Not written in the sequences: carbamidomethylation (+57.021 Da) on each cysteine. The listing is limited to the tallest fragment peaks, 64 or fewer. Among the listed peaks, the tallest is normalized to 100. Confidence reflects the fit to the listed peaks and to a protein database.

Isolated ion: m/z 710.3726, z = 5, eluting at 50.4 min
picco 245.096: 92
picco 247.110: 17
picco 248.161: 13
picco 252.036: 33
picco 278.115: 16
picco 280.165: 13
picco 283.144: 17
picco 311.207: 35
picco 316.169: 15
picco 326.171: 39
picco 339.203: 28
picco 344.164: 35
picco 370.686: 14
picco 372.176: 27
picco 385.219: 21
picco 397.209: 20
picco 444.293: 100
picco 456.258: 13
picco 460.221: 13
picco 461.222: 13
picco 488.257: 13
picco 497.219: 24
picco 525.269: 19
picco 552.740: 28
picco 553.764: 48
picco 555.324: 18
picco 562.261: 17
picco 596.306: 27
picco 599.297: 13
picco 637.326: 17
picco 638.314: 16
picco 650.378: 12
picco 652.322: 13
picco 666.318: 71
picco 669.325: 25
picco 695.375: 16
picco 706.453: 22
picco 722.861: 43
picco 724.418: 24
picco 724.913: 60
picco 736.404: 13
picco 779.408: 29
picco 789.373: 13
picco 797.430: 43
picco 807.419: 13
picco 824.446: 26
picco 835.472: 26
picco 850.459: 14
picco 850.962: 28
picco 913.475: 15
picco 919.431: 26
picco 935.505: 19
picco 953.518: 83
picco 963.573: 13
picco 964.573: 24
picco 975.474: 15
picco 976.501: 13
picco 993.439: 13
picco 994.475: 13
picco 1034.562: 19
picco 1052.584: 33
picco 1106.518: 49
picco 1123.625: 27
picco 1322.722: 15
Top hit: MPFHSHQQLPAGILPM(ox)VPEVAQAVGVNQGLHTK, 90%
Mods: oxidation on M16; Elemental formula: C158H251N45O44S2; Calculated monoisotopic mass: 3546.8228 Da; Bonds covered: 14 of 32; Observed mass: 3546.827 Da; Order not fixed by the main ion series: M1-Q8, P10-G12, P15-V17, P18-V20, A21-Q22, G25-V26, N27-Q28, G29-L30, T32-K33
Fragment ions:
picco 245.096: 92 <unknown>
picco 247.110: 17 <unknown>
picco 248.161: 13 <y2>
picco 252.036: 33 <unknown>
picco 278.115: 16 <unknown>
picco 280.165: 13 <unknown>
picco 283.144: 17 <unknown>
picco 311.207: 35 <unknown>
picco 316.169: 15 <unknown>
picco 326.171: 39 <int. VPE>
picco 339.203: 28 <int. QLP>
picco 344.164: 35 <int. PM(ox)V>
picco 370.686: 14 <unknown>
picco 372.176: 27 <unknown>
picco 385.219: 21 <y3>
picco 397.209: 20 <int. PEVA>
picco 444.293: 100 <unknown>
picco 456.258: 13 <unknown>
picco 460.221: 13 <unknown>
picco 461.222: 13 <unknown>
picco 488.257: 13 <unknown>
picco 497.219: 24 <b8++>
picco 525.269: 19 <int. PEVAQ>
picco 552.740: 28 <unknown>
picco 553.764: 48 <b9++>
picco 555.324: 18 <y5>
picco 562.261: 17 <unknown>
picco 596.306: 27 <int. PEVAQA>
picco 599.297: 13 <unknown>
picco 637.326: 17 <unknown>
picco 638.314: 16 <unknown>
picco 650.378: 12 <unknown>
picco 652.322: 13 <unknown>
picco 666.318: 71 <b12++>
picco 669.325: 25 <int. PM(ox)VPEV>
picco 695.375: 16 <unknown>
picco 706.453: 22 <unknown>
picco 722.861: 43 <b13++>
picco 724.418: 24 <unknown>
picco 724.913: 60 <unknown>
picco 736.404: 13 <unknown>
picco 779.408: 29 <b14++>
picco 789.373: 13 <unknown>
picco 797.430: 43 <y7>
picco 807.419: 13 <unknown>
picco 824.446: 26 <y16++>
picco 835.472: 26 <unknown>
picco 850.459: 14 <unknown>
picco 850.962: 28 <unknown>
picco 913.475: 15 <unknown>
picco 919.431: 26 <unknown>
picco 935.505: 19 <y9-H2O>
picco 953.518: 83 <y9>
picco 963.573: 13 <unknown>
picco 964.573: 24 <unknown>
picco 975.474: 15 <unknown>
picco 976.501: 13 <unknown>
picco 993.439: 13 <b8>
picco 994.475: 13 <unknown>
picco 1034.562: 19 <y10-H2O>
picco 1052.584: 33 <y10>
picco 1106.518: 49 <b9>
picco 1123.625: 27 <y11>
picco 1322.722: 15 <y13>

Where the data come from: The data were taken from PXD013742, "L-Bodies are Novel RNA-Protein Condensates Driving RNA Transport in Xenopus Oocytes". The sample analysed here came from Xenopus laevis. Sample details: material: oocyte lysate, cross-linked, size-exclusion void-volume fractions; time: stage II oocyte. Protein cleavage by trypsin. Data acquired on Q Exactive.